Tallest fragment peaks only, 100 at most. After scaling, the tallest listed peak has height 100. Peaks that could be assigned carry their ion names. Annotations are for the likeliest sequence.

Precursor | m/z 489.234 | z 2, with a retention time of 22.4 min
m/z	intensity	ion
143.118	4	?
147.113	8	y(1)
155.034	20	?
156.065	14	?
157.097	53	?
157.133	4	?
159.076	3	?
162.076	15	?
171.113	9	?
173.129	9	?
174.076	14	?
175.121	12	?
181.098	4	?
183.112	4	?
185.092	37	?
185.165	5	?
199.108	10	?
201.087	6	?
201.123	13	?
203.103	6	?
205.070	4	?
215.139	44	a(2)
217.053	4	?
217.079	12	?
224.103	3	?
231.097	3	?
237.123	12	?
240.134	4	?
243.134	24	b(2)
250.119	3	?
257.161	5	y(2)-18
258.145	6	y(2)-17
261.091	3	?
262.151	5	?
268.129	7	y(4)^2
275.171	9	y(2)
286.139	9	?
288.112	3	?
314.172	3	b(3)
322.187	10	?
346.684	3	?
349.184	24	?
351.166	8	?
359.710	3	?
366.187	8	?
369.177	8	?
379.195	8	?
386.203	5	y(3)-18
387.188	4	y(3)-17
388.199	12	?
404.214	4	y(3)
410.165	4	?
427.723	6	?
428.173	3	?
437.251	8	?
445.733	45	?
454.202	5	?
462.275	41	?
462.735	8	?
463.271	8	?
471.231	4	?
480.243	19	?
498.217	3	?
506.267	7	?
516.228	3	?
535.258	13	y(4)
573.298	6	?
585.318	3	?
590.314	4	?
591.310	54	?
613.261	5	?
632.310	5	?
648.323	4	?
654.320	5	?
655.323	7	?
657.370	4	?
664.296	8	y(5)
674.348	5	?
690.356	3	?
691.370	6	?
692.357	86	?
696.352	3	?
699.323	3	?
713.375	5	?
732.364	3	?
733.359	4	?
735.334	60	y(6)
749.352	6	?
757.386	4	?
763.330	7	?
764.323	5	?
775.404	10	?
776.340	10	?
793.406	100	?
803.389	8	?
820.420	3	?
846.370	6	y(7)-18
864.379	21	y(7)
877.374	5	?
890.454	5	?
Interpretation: LEAEMEQK - 99%
Chemical formula: C40H68N10O16S
Theoretical neutral mass: 976.4535 Da
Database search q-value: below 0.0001
Observed mass: 976.453 Da
Residues whose order the peaks leave open: none

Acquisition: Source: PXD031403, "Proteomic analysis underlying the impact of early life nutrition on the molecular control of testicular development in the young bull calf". The sample was obtained from Bos taurus. Recorded for this sample: material: testes parenchyma. Digestion: trypsin. Instrument: Q Exactive; fragmentation: HCD.